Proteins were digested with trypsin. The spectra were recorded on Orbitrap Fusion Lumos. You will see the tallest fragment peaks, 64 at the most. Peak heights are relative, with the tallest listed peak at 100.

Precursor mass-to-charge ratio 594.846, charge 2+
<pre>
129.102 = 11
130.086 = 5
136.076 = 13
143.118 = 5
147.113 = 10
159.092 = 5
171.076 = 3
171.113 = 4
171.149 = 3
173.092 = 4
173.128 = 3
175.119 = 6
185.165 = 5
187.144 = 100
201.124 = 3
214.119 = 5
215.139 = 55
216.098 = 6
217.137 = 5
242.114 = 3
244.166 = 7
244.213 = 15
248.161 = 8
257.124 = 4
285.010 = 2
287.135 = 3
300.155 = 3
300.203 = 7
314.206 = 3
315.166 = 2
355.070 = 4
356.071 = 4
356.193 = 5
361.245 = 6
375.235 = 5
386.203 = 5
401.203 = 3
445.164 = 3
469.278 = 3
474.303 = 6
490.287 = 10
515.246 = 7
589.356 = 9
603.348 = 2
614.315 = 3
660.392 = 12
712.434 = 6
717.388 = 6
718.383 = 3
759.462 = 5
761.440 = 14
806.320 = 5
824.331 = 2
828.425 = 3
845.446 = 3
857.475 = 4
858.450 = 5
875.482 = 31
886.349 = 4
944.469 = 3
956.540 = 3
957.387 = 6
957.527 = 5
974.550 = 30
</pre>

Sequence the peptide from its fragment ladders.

The precursor m/z of 594.846 at charge 2+ translates to a neutral mass of 1187.677 Da.

y ladder, starting at 19.018 for water plus a proton, read from the C-terminus:
y1 147.113: +128.095 = K
y2 248.161: +101.048 = T
y3 361.245: +113.084 = L/I
y4 490.287: +129.042 = E
y5 589.356: +99.069 = V
y6 660.392: +71.036 = A
y7 761.440: +101.048 = T
y8 875.482: +114.042 = N
y9 974.550: +99.068 = V
The gap from the last y ion to the whole peptide (MH+) is 214.13, which corresponds to a mass that would fit L/I + T

Stepping through the b ions from the N-terminus, beginning from a proton (1.007):
b2 215.139: +214.132 = a mass that would fit L/I + T
b3 314.206: +99.067 = V

Result: [gap 214.132]VNTAVELTK, incomplete where a mass is shown. L = Leu or Ile.

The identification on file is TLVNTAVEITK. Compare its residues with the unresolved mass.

Gap 214.132 -> TL (214.132)
The peptide's calculated mass is 1187.676 Da.

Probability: 99%
Annotated peaks:
129.102	y1-H2O+
130.086	y1-NH3+
143.118	AV-CO internal
147.113	y1+
171.113	AV internal
173.092	TA internal
187.144	a2+
214.119	VN internal
215.139	b2+
216.098	NT internal
248.161	y2+
287.135	NTA internal
300.155	AVE internal
314.206	b3+
315.166	VNT internal
361.245	y3+
386.203	VNTA internal
401.203	TAVE internal
490.287	y4+
589.356	y5+
660.392	y6+
761.440	y7+
857.475	y8-H2O+
858.450	y8-NH3+
875.482	y8+
956.540	y9-H2O+
957.527	y9-NH3+
974.550	y9+
Likely interfering peptide: FC[+57.0215]HPSADAAIGAQVIPK (3+), giving y2+ 244.166, b3+ 445.164, y7+ 712.434, b8+ 886.349, b9+ 957.387